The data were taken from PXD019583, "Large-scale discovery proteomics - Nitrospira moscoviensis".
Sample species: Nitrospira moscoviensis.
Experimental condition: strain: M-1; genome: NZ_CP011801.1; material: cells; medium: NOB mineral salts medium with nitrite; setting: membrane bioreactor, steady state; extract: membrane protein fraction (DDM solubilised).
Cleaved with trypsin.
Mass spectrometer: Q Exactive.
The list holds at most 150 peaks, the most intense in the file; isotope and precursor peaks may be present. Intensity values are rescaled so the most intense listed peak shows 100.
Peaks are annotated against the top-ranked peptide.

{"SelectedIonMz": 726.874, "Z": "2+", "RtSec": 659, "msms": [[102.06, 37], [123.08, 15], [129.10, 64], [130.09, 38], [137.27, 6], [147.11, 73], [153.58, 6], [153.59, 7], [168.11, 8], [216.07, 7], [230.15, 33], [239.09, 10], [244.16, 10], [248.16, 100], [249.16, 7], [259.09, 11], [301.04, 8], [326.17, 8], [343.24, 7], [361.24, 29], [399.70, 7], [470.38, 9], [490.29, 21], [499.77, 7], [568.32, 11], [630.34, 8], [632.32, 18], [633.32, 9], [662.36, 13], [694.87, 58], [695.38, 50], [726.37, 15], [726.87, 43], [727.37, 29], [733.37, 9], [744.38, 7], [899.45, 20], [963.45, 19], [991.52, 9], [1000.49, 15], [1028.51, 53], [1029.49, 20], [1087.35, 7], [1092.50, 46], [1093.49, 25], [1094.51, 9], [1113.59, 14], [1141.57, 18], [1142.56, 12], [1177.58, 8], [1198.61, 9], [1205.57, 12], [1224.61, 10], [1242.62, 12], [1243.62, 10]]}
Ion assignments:
147.11: y1
248.16: y2
361.24: y3
490.29: y4
991.52: y9
632.32: b6
733.37: b7
963.45: b9
1092.50: b10
1205.57: b11
129.10: y1-H2O
130.09: y1-NH3
230.15: y2-H2O
343.24: y3-H2O
568.32: b6-CH4SO
1028.51: b10-CH4SO
694.87: p-CH4SO²⁺
726.87: p²⁺
259.09: int. EE
102.06: imm E
249.16: y2 M+1
695.38: p-CH4SO²⁺ M+1
727.37: p²⁺ M+1
Sequence: RGM[Oxidation]TAVTTEELTK (0.99)
Mods: oxidation on M3
Elemental formula: C59H105N17O23S
Monoisotopic mass: 1451.7290 Da
Intensity explained: 69%
Cleavages seen: 7 of 12
Order taken from the database: R1-T4, A5-V6, T8-E9